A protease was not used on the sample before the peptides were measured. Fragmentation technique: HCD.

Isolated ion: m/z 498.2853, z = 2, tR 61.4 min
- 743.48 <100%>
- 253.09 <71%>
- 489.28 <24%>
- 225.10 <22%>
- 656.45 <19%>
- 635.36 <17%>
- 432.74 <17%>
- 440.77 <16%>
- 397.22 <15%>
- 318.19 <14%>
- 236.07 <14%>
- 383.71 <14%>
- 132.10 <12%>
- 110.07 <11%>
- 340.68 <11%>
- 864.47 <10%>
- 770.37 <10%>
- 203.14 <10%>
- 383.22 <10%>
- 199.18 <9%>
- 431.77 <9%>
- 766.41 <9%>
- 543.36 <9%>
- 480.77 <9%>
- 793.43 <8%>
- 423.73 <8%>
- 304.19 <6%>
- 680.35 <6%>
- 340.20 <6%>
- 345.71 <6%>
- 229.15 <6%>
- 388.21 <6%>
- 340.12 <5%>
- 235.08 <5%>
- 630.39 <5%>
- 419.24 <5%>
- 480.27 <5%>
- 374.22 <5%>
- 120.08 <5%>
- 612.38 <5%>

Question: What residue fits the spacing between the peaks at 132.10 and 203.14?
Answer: A gap of 71.04 fits alanine (A), residue mass 71.04.

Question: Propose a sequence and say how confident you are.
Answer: DHSIRALAL (99%)

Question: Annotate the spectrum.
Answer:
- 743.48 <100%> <y7>
- 253.09 <71%> <b2>
- 489.28 <24%> <parent-H2O(2+)>
- 225.10 <22%> <a2>
- 656.45 <19%> <y6>
- 635.36 <17%> <unknown>
- 432.74 <17%> <b8(2+)>
- 440.77 <16%> <y8(2+)>
- 397.22 <15%> <b7(2+)>
- 318.19 <14%> <unknown>
- 236.07 <14%> <unknown>
- 383.71 <14%> <unknown>
- 132.10 <12%> <y1>
- 110.07 <11%> <immonium H>
- 340.68 <11%> <b6(2+)>
- 864.47 <10%> <b8>
- 770.37 <10%> <unknown>
- 203.14 <10%> <y2>
- 383.22 <10%> <unknown>
- 199.18 <9%> <unknown>
- 431.77 <9%> <y8-H2O(2+)>
- 766.41 <9%> <unknown>
- 543.36 <9%> <y5>
- 480.77 <9%> <unknown>
- 793.43 <8%> <b7>
- 423.73 <8%> <b8-H2O(2+)>
- 304.19 <6%> <unknown>
- 680.35 <6%> <b6>
- 340.20 <6%> <unknown>
- 345.71 <6%> <unknown>
- 229.15 <6%> <unknown>
- 388.21 <6%> <b7-H2O(2+)>
- 340.12 <5%> <b3>
- 235.08 <5%> <b2-H2O>
- 630.39 <5%> <unknown>
- 419.24 <5%> <unknown>
- 480.27 <5%> <unknown>
- 374.22 <5%> <unknown>
- 120.08 <5%> <unknown>
- 612.38 <5%> <unknown>